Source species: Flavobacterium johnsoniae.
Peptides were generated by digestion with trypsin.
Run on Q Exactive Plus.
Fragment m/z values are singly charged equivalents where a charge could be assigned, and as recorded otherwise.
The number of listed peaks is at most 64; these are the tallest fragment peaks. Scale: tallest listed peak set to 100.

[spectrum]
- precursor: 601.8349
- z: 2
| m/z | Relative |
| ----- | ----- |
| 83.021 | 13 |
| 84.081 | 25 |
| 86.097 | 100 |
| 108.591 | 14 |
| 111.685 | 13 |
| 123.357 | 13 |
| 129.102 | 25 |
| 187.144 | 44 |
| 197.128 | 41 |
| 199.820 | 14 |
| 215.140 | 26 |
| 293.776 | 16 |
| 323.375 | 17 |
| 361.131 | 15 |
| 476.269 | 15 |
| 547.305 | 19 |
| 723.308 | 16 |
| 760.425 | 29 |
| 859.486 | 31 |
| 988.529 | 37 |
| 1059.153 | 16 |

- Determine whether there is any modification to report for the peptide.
  No, none.

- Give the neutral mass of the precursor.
  It comes to 1201.655 Da, via (m/z − 1.00728) × 2.

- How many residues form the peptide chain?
  Peptide length = 11 residues.

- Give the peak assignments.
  {"y4": 476.269, "y5": 547.305, "y7": 760.425, "y8": 859.486, "y9": 988.529, "b2": 215.140, "y1-18": 129.102, "b2-18": 197.128, "a2": 187.144, "immonium K-17": 84.081, "immonium L/I": 86.097}

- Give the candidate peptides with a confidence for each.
  ITEVNVADTLK
Est. probability: 0.99
Lower-ranked matches: none

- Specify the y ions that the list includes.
  y4, y5, y7, y8 and y9.

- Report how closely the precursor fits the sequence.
  The calculated m/z comes out at 601.8350, for an error of -0.1 ppm.

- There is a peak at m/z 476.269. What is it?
  The annotation at m/z 476.269 is y4, which stands for the last 4 residues (DTLK), charge 1+.

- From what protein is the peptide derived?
  Signal recognition particle protein (ffh, A0A1M5KVF0), residues 22 to 32.